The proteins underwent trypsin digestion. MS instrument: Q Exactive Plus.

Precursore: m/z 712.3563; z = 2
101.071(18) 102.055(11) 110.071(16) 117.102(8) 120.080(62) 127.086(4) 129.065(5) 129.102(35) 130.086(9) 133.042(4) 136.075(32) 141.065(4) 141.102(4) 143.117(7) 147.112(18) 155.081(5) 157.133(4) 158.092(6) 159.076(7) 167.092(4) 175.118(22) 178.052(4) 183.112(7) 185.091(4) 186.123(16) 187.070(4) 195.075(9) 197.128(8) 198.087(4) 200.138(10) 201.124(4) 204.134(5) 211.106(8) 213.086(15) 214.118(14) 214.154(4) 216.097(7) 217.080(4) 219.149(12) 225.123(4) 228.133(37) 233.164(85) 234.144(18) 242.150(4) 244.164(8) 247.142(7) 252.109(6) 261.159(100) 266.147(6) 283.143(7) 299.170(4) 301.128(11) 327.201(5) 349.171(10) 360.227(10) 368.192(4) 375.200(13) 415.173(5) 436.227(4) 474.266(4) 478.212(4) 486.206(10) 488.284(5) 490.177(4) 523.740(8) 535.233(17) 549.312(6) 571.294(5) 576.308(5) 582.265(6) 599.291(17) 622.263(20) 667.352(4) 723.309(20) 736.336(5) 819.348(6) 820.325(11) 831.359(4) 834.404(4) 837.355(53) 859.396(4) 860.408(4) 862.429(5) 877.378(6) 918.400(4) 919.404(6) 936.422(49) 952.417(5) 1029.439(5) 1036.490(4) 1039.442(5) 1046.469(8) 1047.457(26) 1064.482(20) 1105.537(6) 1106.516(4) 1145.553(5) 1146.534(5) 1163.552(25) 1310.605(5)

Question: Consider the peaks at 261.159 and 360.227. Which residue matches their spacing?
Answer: The residue mass of valine (V) is 99.068, which matches the gap of 99.068.

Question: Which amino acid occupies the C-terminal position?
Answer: K, that is, lysine.

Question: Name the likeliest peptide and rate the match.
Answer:
- IFVQVNTSGEDSK (prob. 0.99)

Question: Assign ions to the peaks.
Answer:
261.16 b2
233.16 a2
120.08 F immonium
837.36 y8
936.42 y9
228.13 int(VQ)
129.10 y1-18
1047.46 y10-17
1163.55 y11
622.26 y6
723.31 y7
1064.48 y10
234.14 y2
147.11 y1
101.07 Q immonium
535.23 y5
186.12 int(VN-28)
214.12 int(VN)
375.20 int(FVQ)
219.15 int(FV-28)
820.33 y8-17
102.06 E immonium
360.23 b3
200.14 int(VQ-28)
349.17 y3
130.09 y1-17
1046.47 y10-18
523.74 y10-18^2+
159.08 int(GE-28)
247.14 int(FV)
216.10 int(NT)
919.40 y9-17
819.35 y8-18
488.28 b4
327.20 int(VQV)
1310.61 y12
187.07 int(GE)
474.27 int(FVQV)
478.21 y4
198.09 int(NT-18)

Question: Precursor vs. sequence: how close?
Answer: Computed m/z 712.3568, giving -0.7 ppm error.

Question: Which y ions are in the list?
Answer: y1, y2, y3, y4, y5, y6, y7, y8, y9, y10, y11 and y12.

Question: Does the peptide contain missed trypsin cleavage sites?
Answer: There are none.